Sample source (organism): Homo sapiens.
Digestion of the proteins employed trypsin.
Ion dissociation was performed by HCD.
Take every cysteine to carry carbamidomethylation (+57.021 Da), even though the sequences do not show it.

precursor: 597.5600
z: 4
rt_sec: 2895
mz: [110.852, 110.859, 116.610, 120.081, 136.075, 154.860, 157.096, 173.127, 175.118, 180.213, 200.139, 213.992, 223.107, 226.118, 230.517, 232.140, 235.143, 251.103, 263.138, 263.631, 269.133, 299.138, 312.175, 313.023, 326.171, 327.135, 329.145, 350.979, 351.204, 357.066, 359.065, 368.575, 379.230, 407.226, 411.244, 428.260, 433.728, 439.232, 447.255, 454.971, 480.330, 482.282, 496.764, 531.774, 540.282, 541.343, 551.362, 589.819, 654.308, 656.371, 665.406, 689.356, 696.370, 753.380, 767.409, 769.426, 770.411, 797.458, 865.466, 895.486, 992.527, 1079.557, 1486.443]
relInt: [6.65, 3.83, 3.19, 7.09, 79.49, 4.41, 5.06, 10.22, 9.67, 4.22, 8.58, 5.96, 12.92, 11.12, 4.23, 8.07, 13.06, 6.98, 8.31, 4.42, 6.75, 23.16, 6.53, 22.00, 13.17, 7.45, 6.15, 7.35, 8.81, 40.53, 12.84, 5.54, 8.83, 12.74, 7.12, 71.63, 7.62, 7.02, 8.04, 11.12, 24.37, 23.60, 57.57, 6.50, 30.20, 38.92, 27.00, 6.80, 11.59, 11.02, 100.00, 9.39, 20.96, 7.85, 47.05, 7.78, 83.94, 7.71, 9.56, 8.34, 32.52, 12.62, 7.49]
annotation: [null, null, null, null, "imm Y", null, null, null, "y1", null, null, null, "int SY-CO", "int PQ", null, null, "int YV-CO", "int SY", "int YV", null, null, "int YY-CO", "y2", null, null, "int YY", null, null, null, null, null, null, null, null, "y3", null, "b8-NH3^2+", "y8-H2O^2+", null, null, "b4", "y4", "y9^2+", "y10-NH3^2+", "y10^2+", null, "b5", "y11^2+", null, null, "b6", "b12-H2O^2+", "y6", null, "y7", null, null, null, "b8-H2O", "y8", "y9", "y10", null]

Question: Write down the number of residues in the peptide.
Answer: Its length is 21 residues.

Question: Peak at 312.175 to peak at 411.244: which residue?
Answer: They sit 99.069 apart, and that matches valine (V) (residue mass 99.068).

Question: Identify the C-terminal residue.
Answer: Residue: arginine (R).

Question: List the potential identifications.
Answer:
  RLPLANMSYYVSPQAVDAVHR [99%]